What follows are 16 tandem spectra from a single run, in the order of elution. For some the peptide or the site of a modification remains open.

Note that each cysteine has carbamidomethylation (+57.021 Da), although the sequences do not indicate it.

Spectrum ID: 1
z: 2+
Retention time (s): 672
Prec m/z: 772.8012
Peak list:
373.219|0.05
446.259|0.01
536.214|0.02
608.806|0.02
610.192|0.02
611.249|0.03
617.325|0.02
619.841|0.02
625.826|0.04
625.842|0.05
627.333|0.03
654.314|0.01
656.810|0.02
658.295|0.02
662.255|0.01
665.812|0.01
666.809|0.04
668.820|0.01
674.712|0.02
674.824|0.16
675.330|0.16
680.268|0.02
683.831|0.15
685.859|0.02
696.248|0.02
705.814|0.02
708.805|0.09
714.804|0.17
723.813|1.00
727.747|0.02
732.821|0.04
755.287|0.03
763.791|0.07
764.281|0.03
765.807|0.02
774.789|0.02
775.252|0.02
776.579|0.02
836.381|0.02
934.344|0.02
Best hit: RS(ph)S(ph)LSSRGT(ph)PTR
Assignment confidence: 10%
Other contenders: RS(ph)SLS(ph)SRGT(ph)PTR 10%; RS(ph)SLSS(ph)RGT(ph)PTR 10%; RSS(ph)LS(ph)SRGT(ph)PTR 10%
Localization is not certain.
Labelled peaks (top candidate): 373.219 is y3 | 536.214 is y4-H2O | 611.249 is y5 | 680.268 is b6-H3PO4 | 723.813 is parent-H3PO4²⁺ | 763.791 is parent-H2O²⁺ | 764.281 is parent-NH3²⁺ | 836.381 is b7-H3PO4 | 934.344 is b7

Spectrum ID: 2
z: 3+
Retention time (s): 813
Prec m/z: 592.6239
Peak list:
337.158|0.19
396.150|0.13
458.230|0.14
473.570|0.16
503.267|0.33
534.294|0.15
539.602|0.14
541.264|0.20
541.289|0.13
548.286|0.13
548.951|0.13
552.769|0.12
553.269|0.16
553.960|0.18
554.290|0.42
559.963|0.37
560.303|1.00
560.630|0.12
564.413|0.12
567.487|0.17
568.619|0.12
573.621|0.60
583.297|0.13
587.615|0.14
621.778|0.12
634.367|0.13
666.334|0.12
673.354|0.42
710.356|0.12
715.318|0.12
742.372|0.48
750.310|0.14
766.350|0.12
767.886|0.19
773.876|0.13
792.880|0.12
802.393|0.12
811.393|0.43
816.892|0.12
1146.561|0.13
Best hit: GPSNQKPVKS(ph)PDNSIK
Assignment confidence: 85%
Cleavage: one end was not made by the enzyme
Labelled peaks: 559.963 is parent-H3PO4³⁺ | 573.621 is y15³⁺ | 666.334 is b13-H3PO4²⁺ | 673.354 is y6 | 715.318 is b13²⁺ | 742.372 is y7-H3PO4 | 767.886 is y13²⁺ | 802.393 is y14-H2O²⁺ | 811.393 is y14²⁺ | 1146.561 is y10-H2O

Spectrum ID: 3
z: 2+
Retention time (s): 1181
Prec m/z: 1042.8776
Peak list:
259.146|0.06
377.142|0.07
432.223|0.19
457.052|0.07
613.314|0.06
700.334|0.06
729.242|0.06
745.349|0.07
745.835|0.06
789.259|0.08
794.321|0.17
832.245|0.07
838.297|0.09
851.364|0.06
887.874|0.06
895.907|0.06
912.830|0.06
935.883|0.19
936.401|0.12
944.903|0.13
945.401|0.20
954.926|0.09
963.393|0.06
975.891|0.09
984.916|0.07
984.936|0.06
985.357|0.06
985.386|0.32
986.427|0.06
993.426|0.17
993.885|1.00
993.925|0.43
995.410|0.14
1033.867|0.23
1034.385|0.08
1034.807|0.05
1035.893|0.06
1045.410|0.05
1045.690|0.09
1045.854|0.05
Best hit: unidentified

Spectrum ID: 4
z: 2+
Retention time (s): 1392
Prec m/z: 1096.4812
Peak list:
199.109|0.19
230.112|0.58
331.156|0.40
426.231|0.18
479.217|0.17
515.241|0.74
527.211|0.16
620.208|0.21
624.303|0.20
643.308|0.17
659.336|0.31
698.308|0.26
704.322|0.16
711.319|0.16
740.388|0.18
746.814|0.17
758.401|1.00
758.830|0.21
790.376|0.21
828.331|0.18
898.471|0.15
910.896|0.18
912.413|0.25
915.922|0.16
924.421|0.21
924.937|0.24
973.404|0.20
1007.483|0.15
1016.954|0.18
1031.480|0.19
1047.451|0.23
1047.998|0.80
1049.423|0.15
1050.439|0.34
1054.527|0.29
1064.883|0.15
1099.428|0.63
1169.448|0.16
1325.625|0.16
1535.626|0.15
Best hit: TAVTATNVSAHGSQANS(ph)PSTPN
Assignment confidence: 85%
Cleavage: one end was not made by the enzyme
Labelled peaks: 230.112 is y2 | 331.156 is y3 | 426.231 is b5-H2O | 515.241 is y5 | 659.336 is b7 | 698.308 is y7-H3PO4 | 740.388 is b8-H2O | 758.401 is b8 | 790.376 is b17-H3PO4²⁺ | 898.471 is b10-H2O | 973.404 is b20-NH3²⁺ | 1325.625 is b14

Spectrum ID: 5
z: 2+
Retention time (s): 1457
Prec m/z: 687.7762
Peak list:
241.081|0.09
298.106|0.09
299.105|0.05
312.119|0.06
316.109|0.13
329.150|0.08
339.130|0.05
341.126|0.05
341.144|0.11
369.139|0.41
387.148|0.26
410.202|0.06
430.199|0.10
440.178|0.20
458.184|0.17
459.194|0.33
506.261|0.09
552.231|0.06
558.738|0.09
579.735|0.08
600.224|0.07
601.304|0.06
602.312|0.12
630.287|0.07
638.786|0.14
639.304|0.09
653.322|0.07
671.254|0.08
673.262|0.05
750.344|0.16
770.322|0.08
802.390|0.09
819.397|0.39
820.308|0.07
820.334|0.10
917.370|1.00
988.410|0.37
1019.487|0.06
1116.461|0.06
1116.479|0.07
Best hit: EEGAAPS(ph)PTHVAE
Assignment confidence: 98%
Cleavage: one end was not made by the enzyme
Labelled peaks: 241.081 is b2-H2O | 298.106 is b3-H2O | 316.109 is b3 | 369.139 is b4-H2O | 387.148 is b4 | 410.202 is y8-H3PO4²⁺ | 440.178 is b5-H2O | 458.184 is b5 | 459.194 is y8²⁺ | 558.738 is y11²⁺ | 638.786 is parent-H3PO4²⁺ | 653.322 is y6 | 819.397 is y8-H3PO4 | 820.334 is y7 | 917.370 is y8 | 988.410 is y9 | 1116.479 is y11

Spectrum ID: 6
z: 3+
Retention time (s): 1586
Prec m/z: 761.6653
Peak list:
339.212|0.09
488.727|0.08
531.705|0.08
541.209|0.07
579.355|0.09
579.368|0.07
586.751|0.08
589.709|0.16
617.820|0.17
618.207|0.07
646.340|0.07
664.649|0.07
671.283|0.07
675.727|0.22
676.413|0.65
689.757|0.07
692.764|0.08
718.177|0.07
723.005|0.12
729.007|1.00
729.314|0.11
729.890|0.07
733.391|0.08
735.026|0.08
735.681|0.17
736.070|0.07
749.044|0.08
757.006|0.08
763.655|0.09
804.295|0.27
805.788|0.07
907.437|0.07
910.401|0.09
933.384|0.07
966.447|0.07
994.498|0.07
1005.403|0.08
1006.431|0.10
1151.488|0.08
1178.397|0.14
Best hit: PPDDRDAS(ph)DGEDEKPPLPPR
Assignment confidence: 75%
Labelled peaks: 579.355 is y5 | 617.820 is y11²⁺ | 618.207 is b11²⁺ | 675.727 is b12²⁺ | 676.413 is y6 | 729.007 is parent-H3PO4³⁺ | 729.314 is y19³⁺ | 804.295 is b14²⁺ | 1006.431 is b18²⁺

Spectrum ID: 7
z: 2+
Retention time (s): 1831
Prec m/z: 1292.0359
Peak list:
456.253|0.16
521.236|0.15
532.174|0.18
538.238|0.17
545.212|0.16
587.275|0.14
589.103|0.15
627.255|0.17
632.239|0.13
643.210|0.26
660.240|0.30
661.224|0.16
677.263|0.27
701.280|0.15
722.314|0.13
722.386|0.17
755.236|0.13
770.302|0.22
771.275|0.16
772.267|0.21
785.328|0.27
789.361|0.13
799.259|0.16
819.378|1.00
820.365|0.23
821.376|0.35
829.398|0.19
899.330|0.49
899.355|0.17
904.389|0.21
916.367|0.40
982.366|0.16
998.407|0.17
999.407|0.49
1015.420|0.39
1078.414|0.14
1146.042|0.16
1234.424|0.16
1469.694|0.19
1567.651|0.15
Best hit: QENCGAQQVPAGPGTST(ph)PPSS(ph)PVR with an M+1 precursor
Assignment confidence: 40%
Other contenders: QENCGAQQVPAGPGTS(ph)TPPSS(ph)PVR with an M+1 precursor 25%; QENCGAQQVPAGPGT(ph)STPPSS(ph)PVR with an M+1 precursor 15%
Localization is not certain.
Labelled peaks (top candidate): 532.174 is b4 | 538.238 is y4 | 643.210 is b6-NH3 | 660.240 is b6 | 722.314 is y6 | 770.302 is b7-H2O | 771.275 is b7-NH3 | 819.378 is y7 | 899.330 is b8-NH3 | 916.367 is b8 | 982.366 is y8-H2O | 998.407 is b9-NH3 | 999.407 is b9-NH3 13C | 1015.420 is b9 | 1469.694 is y15-H3PO4 | 1567.651 is y15

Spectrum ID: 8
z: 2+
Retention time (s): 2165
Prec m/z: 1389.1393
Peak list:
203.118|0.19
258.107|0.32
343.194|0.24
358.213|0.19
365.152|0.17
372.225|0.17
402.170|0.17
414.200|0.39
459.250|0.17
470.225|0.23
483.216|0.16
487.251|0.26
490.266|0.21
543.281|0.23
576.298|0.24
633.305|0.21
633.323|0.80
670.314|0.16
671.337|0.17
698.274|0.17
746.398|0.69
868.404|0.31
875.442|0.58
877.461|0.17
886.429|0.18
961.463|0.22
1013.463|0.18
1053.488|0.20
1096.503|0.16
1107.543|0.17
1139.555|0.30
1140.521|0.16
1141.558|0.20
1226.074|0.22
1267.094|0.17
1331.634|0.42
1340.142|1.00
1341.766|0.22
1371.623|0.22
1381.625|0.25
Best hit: TKQEPSSQGSQS(ph)ALQTYELGSENVK with an M+1 precursor
Assignment confidence: 50%
Other contenders: TKQEPSSQGS(ph)QSALQTYELGSENVK with an M+1 precursor 30%
Localization is not certain.
Labelled peaks (top candidate): 258.107 is internal QE | 343.194 is y3-NH3 | 358.213 is b3 | 470.225 is b4-NH3 | 487.251 is b4 | 576.298 is y5 | 633.323 is y6 | 671.337 is b6 | 746.398 is y7 | 868.404 is b8-H2O | 875.442 is y8 | 886.429 is b8 | 1013.463 is b10-NH3 | 1053.488 is y19²⁺ | 1139.555 is y10 | 1140.521 is b11-H2O

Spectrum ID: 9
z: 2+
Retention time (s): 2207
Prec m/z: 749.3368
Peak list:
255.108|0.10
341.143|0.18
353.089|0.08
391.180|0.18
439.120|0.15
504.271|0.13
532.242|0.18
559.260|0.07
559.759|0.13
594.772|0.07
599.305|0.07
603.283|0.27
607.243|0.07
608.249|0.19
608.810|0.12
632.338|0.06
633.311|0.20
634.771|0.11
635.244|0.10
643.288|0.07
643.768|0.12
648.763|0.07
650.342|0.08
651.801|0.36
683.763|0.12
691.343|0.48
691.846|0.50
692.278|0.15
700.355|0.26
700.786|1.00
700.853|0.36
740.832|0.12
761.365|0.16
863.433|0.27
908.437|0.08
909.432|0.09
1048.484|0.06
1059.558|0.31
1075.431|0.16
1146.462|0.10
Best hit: PSSS(ph)PVIFAGGQDR
Assignment confidence: 60%
Other contenders: PS(ph)SSPVIFAGGQDR 20%; PSS(ph)SPVIFAGGQDR 10%
Localization is not certain.
Labelled peaks (top candidate): 341.143 is b4-H3PO4 | 439.120 is b4 | 532.242 is y5 | 603.283 is y6 | 607.243 is a6 | 635.244 is b6 | 650.342 is b7-H3PO4 | 700.355 is parent-H3PO4²⁺ | 700.853 is parent-H3PO4²⁺ 13C | 740.832 is parent-NH3²⁺ | 863.433 is y8 | 1059.558 is y10

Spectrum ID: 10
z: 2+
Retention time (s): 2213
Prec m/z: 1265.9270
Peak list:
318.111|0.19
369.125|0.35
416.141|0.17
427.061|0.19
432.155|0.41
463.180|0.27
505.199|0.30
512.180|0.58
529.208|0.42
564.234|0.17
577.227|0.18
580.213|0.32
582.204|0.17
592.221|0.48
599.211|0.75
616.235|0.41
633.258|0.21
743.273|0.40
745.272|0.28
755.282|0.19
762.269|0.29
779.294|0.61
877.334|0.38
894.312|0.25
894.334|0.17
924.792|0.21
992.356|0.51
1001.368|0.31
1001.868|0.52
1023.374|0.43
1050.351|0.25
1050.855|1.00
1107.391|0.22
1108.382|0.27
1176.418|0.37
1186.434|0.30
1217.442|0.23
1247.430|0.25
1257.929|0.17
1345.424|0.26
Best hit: EGMNPSYDEYADS(ph)DEDQHDAY
Assignment confidence: 98%
Cleavage: one end was not made by the enzyme
Labelled peaks: 318.111 is b3 | 432.155 is b4 | 463.180 is internal PSYD | 505.199 is y4 | 512.180 is b5-NH3 | 529.208 is b5 | 592.221 is internal PSYDE | 599.211 is b6-NH3 | 616.235 is b6 | 633.258 is y5 | 755.282 is internal PSYDEY | 762.269 is b7-NH3 | 779.294 is b7 | 877.334 is y7 | 894.334 is b8 | 992.356 is y8 | 1001.368 is y17-H3PO4²⁺ | 1001.868 is y17-H3PO4²⁺ 13C | 1023.374 is b9 | 1050.351 is y17²⁺ | 1107.391 is y18²⁺ | 1176.418 is y10-H3PO4 | 1186.434 is b10 | 1247.430 is y11-H3PO4 | 1345.424 is y11

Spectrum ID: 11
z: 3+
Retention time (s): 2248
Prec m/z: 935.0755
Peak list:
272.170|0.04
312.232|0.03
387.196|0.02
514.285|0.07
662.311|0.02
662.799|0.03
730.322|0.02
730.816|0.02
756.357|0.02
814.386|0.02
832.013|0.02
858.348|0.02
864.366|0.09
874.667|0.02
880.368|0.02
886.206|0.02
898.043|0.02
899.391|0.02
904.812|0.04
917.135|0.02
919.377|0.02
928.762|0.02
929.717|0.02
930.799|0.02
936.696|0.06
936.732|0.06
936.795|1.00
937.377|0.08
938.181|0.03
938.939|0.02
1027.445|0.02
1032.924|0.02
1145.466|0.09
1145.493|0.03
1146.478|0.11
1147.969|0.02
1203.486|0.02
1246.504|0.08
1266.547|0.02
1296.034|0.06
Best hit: IVVSDPEDITDCPRTPDT(ph)PNNDPR
Assignment confidence: 50%
Other contenders: IVVSDPEDITDCPRT(ph)PDTPNNDPR 25%
Localization is not certain.
Labelled peaks (top candidate): 272.170 is y2 | 312.232 is b3 | 387.196 is y3 | 514.285 is b5 | 730.322 is y12²⁺ | 1145.466 is y19²⁺ | 1246.504 is y21²⁺ | 1266.547 is b22²⁺ | 1296.034 is y22²⁺

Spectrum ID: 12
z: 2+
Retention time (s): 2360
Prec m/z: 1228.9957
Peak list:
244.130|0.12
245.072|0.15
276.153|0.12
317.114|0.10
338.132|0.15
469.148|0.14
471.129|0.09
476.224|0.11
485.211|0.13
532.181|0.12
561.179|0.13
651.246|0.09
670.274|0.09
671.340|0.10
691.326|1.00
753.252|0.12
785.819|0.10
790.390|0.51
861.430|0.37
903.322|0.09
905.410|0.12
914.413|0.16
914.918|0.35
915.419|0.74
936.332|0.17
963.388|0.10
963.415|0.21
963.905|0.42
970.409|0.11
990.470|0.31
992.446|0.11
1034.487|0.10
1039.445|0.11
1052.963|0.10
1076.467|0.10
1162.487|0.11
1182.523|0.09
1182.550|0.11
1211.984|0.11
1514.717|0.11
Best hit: AEDSEPES(ph)DGEAGIEAVGSAAEEK
Assignment confidence: 90%
Cleavage: one end was not made by the enzyme
Labelled peaks: 244.130 is internal VGS | 276.153 is y2 | 532.181 is b5 | 691.326 is y7 | 790.390 is y8 | 861.430 is y9 | 914.413 is y19-H3PO4²⁺ | 914.918 is y19-H3PO4²⁺ 13C | 915.419 is y19-H3PO4²⁺ 13C2 | 963.415 is y19²⁺ | 990.470 is y10 | 1514.717 is y16-H2O

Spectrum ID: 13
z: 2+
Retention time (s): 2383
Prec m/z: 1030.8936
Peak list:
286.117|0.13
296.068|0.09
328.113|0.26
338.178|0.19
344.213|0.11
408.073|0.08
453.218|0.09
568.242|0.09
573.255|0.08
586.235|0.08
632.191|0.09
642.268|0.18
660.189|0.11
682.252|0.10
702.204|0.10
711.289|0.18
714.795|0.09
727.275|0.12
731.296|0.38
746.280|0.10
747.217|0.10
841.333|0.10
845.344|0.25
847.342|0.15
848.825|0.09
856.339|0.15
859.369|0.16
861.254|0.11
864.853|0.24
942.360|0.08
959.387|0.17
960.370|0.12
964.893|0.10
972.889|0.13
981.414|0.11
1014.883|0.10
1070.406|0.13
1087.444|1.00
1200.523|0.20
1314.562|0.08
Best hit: FSS(ph)EESNLGANNYDDYR
Assignment confidence: 70%
Other contenders: FS(ph)SEESNLGANNYDDYR 15%; FSSEES(ph)NLGANNYDDYR 15%
Localization is not certain.
Labelled peaks (top candidate): 338.178 is y2 | 568.242 is y4 | 632.191 is a5 | 660.189 is b5 | 731.296 is y5 | 747.217 is b6 | 845.344 is y6 | 861.254 is b7 | 864.853 is y15-H3PO4²⁺ | 942.360 is y7-NH3 | 959.387 is y7 | 1070.406 is y9-NH3 | 1087.444 is y9 | 1200.523 is y10 | 1314.562 is y11

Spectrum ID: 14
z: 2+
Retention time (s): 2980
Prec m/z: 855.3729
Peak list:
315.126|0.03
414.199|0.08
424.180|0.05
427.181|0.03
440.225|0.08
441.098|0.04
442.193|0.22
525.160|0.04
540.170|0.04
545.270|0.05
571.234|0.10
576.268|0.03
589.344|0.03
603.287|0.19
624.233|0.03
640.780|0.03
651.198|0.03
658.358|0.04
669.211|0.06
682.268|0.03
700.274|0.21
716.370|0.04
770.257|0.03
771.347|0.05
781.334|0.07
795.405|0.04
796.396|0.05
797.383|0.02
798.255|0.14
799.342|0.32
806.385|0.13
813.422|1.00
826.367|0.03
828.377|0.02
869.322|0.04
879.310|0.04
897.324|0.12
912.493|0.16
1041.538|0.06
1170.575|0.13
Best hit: SGES(ph)VEEVPLYGNLH
Assignment confidence: 65%
Other contenders: S(ph)GESVEEVPLYGNLH 35%
Localization is not certain.
Labelled peaks (top candidate): 440.225 is y4 | 441.098 is b4 | 442.193 is b5-H3PO4 | 525.160 is internal ES(ph)VE | 540.170 is b5 | 545.270 is internal PLYGN | 571.234 is b6-H3PO4 | 603.287 is y5 | 651.198 is b6-H2O | 658.358 is internal PLYGNL | 669.211 is b6 | 700.274 is b7-H3PO4 | 716.370 is y6 | 770.257 is a7 | 796.396 is y7-NH3 | 798.255 is b7 | 799.342 is b8-H3PO4 | 806.385 is parent-H3PO4²⁺ | 813.422 is y7 | 869.322 is a8 | 879.310 is b8-H2O | 897.324 is b8 | 912.493 is y8 | 1041.538 is y9 | 1170.575 is y10

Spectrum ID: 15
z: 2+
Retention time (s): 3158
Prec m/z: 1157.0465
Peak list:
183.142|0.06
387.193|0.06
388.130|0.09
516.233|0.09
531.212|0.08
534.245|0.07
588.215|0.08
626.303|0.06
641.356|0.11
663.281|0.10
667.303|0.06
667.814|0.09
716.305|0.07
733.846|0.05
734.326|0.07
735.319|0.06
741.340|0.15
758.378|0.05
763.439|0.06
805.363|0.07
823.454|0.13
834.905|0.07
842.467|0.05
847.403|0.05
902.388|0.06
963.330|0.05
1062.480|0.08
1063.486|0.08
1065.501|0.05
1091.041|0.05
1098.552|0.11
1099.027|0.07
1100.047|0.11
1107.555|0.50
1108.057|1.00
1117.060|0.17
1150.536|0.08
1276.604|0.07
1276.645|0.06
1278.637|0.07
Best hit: LLEERIS(ph)DLTTNLAEEEEK with an M+1 precursor
Assignment confidence: 80%
Other contenders: LLEERIS(ph)DLTTN(deam)LAEEEEK 5%
The 1 Da shift has two readings: isotope or deamidation.
Labelled peaks (top candidate): 387.193 is y3-H2O | 516.233 is y4-H2O | 534.245 is y4 | 641.356 is b5 | 663.281 is y5 | 667.814 is b11-NH3²⁺ | 716.305 is y6-H2O | 734.326 is y6 | 823.454 is b7-H3PO4 | 847.403 is y7 | 1062.480 is y9 | 1063.486 is y9 13C | 1107.555 is parent-H3PO4²⁺ | 1108.057 is parent-H3PO4²⁺ 13C | 1276.645 is y11

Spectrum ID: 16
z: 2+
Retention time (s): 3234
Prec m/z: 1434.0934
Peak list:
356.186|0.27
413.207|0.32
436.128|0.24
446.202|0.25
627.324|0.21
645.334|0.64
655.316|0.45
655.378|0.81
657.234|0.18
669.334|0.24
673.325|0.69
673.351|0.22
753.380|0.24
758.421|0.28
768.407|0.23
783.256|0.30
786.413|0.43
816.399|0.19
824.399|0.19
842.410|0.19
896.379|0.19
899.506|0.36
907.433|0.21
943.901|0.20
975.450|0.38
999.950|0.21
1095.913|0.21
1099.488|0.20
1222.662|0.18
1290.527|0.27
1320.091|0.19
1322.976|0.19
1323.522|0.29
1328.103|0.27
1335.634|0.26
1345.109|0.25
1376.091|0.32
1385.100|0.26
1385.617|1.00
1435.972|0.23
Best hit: VQSGMGLILQGYES(ph)GS(ph)EEEGEIHEK with an M+1 precursor
Assignment confidence: 55%
Other contenders: VQSGMGLILQGY(ph)ESGS(ph)EEEGEIHEK with an M+1 precursor 20%; VQSGMGLILQGY(ph)ES(ph)GSEEEGEIHEK with an M+1 precursor 5%
Localization is not certain.
Labelled peaks (top candidate): 413.207 is y3 | 645.334 is a7 | 655.316 is b7-H2O | 673.325 is b7 | 758.421 is a8 | 768.407 is b8-H2O | 786.413 is b8 | 899.506 is b9 | 1099.488 is y9 | 1323.522 is y11

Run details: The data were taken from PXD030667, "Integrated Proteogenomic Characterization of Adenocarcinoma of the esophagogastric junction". Sample from Homo sapiens. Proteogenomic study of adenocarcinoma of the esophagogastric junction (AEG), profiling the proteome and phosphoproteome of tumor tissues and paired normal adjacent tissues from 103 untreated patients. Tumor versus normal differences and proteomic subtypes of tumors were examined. The proteins had been digested by trypsin. Instrument for these spectra: autoflex.